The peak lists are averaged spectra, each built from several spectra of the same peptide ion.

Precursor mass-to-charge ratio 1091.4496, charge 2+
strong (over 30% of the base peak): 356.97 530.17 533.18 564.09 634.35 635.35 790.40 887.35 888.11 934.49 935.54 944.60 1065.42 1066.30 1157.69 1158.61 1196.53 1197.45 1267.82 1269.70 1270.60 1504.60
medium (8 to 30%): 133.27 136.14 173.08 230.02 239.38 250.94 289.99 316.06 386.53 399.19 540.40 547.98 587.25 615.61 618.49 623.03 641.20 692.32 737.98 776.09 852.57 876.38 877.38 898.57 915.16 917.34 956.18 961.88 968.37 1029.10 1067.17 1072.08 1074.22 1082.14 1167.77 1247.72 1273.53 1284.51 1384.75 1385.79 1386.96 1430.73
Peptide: TVMSEM[Oxidation]GYAMMGSGVASGEDR - 0.75; else TVM[Oxidation]SEMGYAMMGSGVASGEDR - 0.25
Protein match: Cell division protein FtsZ (ftsZ, P0A9A6) | Taxon: Escherichia coli
Ions assigned under the best match:
136.14	immonium Y
173.08	a2
530.17	b5-H2O
533.18	y11(2+)
634.35	y6
790.40	y8
877.38	y9
887.35	a8
934.49	y10
968.37	b9-H2O
1065.42	y11
1066.30	y11 iso1
1196.53	y12
1197.45	y12 iso1
1430.73	y14

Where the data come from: In terms of species, the sample is from Escherichia coli. Method used for fragmentation: HCD. Fragments were measured at unit resolution, so match them within 0.5 m/z.